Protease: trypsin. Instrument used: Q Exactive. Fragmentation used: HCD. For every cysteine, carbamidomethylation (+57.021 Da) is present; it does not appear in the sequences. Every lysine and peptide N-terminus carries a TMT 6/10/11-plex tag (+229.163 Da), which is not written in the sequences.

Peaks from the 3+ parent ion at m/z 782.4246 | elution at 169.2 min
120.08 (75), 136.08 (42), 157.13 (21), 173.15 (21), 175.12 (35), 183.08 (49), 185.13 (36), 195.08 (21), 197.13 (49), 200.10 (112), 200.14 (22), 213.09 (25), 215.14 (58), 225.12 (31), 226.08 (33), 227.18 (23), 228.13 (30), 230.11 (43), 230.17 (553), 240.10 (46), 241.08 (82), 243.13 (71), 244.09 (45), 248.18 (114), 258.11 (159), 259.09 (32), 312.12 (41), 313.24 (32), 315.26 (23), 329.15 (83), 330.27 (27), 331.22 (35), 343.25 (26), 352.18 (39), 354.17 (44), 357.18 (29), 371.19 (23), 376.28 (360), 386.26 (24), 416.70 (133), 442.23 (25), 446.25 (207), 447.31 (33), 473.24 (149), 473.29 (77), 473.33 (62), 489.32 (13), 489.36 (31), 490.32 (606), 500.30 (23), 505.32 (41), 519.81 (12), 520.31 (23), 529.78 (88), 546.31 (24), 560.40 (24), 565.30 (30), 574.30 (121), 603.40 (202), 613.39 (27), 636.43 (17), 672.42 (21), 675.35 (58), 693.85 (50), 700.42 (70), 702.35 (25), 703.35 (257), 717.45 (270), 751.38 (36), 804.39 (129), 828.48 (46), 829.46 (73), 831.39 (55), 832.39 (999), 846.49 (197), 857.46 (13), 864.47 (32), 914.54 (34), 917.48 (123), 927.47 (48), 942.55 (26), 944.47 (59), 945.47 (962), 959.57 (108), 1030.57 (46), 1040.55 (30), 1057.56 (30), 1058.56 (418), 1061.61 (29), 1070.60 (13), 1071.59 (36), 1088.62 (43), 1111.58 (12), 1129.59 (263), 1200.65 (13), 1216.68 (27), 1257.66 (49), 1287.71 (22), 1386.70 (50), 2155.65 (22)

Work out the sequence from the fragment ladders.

The neutral mass is 2344.252 Da for the 3+ precursor at m/z 782.4246.

Series: y; read from: C-terminus; start: water plus a proton (19.018):
y1 376.28: +357.26 = K(+229.16)
y2 490.32: +114.04 = N
y3 603.40: +113.08 = L/I
y4 717.45: +114.05 = N
y5 846.49: +129.04 = E
y6 959.57: +113.08 = L/I
y7 1088.62: +129.05 = E
y8 1216.68: +128.06 = Q
y9 1287.71: +71.03 = A
Gap between the last y ion and the whole peptide (MH+): 1057.55 = a gap that this step does not resolve

b series (read from the N-terminus; start 1.007, a proton):
b1 331.22: +330.21 = T with the terminal +229.16
b2 446.25: +115.03 = D
b3 574.30: +128.05 = Q
b4 703.35: +129.05 = E
b5 832.39: +129.04 = E
b6 945.47: +113.08 = L/I
b7 1058.56: +113.09 = L/I
b8 1129.59: +71.03 = A
b9 1257.66: +128.07 = Q
b10 1386.70: +129.04 = E

The peptide in the match is TDQEELLAQELENLNK, at 2344.253 Da by calculation. The ladders do not distinguish L from I.

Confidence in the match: 99%
Ion assignments: 376.28 [y1] | 490.32 [y2] | 603.40 [y3] | 717.45 [y4] | 846.49 [y5] | 959.57 [y6] | 1088.62 [y7] | 1216.68 [y8] | 1287.71 [y9] | 331.22 [b1] | 446.25 [b2] | 574.30 [b3] | 703.35 [b4] | 832.39 [b5] | 945.47 [b6] | 1058.56 [b7] | 1129.59 [b8] | 1257.66 [b9] | 1386.70 [b10] | 473.29 [y2-NH3] | 700.42 [y4-NH3] | 828.48 [y5-H2O] | 829.46 [y5-NH3] | 942.55 [y6-NH3] | 1070.60 [y7-H2O] | 1071.59 [y7-NH3] | 927.47 [b6-H2O] | 1040.55 [b7-H2O] | 1111.58 [b8-H2O] | 546.31 [a3] | 675.35 [a4] | 804.39 [a5] | 917.48 [a6] | 1030.57 [a7] | 157.13 [internal LA-CO] | 185.13 [internal LA] | 200.10 [internal AQ] | 200.14 [internal NL-CO] | 215.14 [internal EL-CO] | 225.12 [internal EL-H2O] | 227.18 [internal LL] | 228.13 [internal NL] | 230.11 [internal QE-CO] | 240.10 [internal QE-H2O] | 241.08 [internal EE-H2O] | 243.13 [internal EL] | 244.09 [internal DQ] | 258.11 [internal QE] | 259.09 [internal EE] | 329.15 [internal AQE] | 357.18 [internal LEN] | 371.19 [internal QEL] | 442.23 [internal LAQE] | 230.17 [tag ion]